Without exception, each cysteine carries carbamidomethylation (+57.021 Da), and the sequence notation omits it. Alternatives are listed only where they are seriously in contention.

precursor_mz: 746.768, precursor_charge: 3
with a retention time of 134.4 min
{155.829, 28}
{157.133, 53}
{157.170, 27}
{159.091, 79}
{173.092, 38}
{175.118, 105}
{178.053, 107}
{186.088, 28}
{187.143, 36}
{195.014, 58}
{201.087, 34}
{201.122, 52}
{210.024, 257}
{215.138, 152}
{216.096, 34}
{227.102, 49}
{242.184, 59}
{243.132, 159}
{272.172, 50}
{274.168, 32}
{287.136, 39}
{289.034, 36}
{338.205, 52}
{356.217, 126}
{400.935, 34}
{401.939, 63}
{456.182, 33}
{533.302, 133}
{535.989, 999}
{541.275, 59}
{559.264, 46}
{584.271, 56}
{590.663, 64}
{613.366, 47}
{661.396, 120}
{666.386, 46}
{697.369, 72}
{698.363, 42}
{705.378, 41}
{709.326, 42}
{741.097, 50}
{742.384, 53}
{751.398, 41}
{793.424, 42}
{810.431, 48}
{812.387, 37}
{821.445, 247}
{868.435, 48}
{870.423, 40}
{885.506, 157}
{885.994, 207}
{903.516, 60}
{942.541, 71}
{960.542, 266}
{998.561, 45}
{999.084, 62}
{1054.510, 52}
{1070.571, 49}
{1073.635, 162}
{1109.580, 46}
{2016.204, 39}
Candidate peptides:
#1 EILLKGPDWILGEIKTSGLR 0.99
Molecular formula: C103H172N26O29
Theoretical neutral mass: 2237.2784 Da
Intensity explained: 36%
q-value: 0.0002
Protein's organism: Homo sapiens
Residues whose order the peaks leave open: E1-I2, G6-I10, E13-I14, T16-L19
Interpreted peaks:
{155.829, 28} unknown
{157.133, 53} unknown
{157.170, 27} unknown
{159.091, 79} Imm-W
{173.092, 38} unknown
{175.118, 105} y1
{178.053, 107} unknown
{186.088, 28} unknown
{187.143, 36} unknown
{195.014, 58} unknown
{201.087, 34} unknown
{201.122, 52} unknown
{210.024, 257} unknown
{215.138, 152} a2
{216.096, 34} unknown
{227.102, 49} unknown
{242.184, 59} unknown
{243.132, 159} b2
{272.172, 50} unknown
{274.168, 32} unknown
{287.136, 39} unknown
{289.034, 36} unknown
{338.205, 52} b3-18
{356.217, 126} b3
{400.935, 34} unknown
{401.939, 63} unknown
{456.182, 33} internal GPDW
{533.302, 133} y5
{535.989, 999} unknown
{541.275, 59} unknown
{559.264, 46} unknown
{584.271, 56} unknown
{590.663, 64} unknown
{613.366, 47} unknown
{661.396, 120} y6
{666.386, 46} unknown
{697.369, 72} unknown
{698.363, 42} unknown
{705.378, 41} unknown
{709.326, 42} unknown
{741.097, 50} precursor-17^3+
{742.384, 53} unknown
{751.398, 41} unknown
{793.424, 42} unknown
{810.431, 48} unknown
{812.387, 37} unknown
{821.445, 247} y15^2+
{868.435, 48} unknown
{870.423, 40} unknown
{885.506, 157} y16^2+
{885.994, 207} unknown
{903.516, 60} y8
{942.541, 71} y9-18
{960.542, 266} y9
{998.561, 45} unknown
{999.084, 62} unknown
{1054.510, 52} unknown
{1070.571, 49} unknown
{1073.635, 162} y10
{1109.580, 46} unknown
{2016.204, 39} unknown

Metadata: Species in the dataset: Homo sapiens and Mus musculus. Proteolysis was carried out with trypsin. Instrument = Q Exactive.